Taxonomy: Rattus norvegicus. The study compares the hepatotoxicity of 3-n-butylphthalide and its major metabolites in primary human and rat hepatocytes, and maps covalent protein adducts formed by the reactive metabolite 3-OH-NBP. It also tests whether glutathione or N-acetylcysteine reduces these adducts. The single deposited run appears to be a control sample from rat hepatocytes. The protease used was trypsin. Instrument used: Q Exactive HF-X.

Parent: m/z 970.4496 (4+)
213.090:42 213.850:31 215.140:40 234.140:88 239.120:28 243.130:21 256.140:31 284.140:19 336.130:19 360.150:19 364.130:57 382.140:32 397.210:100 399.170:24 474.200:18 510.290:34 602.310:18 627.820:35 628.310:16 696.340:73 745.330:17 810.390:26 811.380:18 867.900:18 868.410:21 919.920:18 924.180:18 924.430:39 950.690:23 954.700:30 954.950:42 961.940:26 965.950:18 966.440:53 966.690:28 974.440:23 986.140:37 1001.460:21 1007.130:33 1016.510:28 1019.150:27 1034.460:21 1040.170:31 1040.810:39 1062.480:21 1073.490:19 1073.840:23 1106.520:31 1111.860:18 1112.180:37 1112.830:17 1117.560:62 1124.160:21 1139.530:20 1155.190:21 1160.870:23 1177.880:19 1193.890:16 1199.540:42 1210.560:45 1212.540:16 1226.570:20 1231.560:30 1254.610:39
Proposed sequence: WPDFNTVVVRPQEQDM(ox)ADDLDHHTNTYQIYSK (0.99)
PTMs: oxidation on M16 | Calculated monoisotopic mass: 3877.7642 Da | Error: +1.3 ppm | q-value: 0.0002
Peak labels: 397.21: y3, 510.29: y4, 1016.51: y8, 1117.56: y9, 1254.61: y10, 627.82: y10^2+, 696.34: y11^2+, 810.39: y13^2+, 867.90: y14^2+, 1034.46: y17^2+, 1007.13: y25^3+, 1040.17: y26^3+, 1073.84: y27^3+, 1111.86: y28^3+, 1160.87: y29^3+, 1231.56: y31^3+, 284.14: b2, 399.17: b3, 745.33: y12-17^2+, 256.14: a2, 965.95: parent-18^4+, 474.20: internal-PDFN